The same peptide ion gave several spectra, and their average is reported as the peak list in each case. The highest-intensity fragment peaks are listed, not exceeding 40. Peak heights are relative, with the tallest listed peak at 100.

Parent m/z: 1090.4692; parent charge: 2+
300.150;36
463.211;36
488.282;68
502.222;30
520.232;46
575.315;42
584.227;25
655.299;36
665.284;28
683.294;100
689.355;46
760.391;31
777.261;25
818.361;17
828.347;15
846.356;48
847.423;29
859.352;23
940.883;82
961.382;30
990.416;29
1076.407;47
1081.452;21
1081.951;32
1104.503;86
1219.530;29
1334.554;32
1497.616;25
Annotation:
  300.150 b3
  463.211 b4
  488.282 y4
  502.222 b5-H2O
  520.232 b5
  575.315 y5
  655.299 a6
  665.284 b6-H2O
  683.294 b6
  689.355 y6
  760.391 y7
  818.361 a7
  828.347 b7-H2O
  846.356 b7
  847.423 y8
  859.352 y15 2+
  940.883 y16 2+
  961.382 b8
  990.416 y17 2+
  1076.407 b9
  1081.452 prec-H2O 2+
  1081.951 prec-NH3 2+
  1104.503 y10
  1219.530 y11
  1334.554 y12
  1497.616 y13
Best match: EAVYGYYDDPC(cam)SANSPLMK 99%
Formula: C95H138N22O33S2
Monoisotopic mass: 2178.9238 Da
Bonds covered: 13 of 18

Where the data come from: The biological source of the sample is Zea mays. Tandem mass spectra were obtained by CID.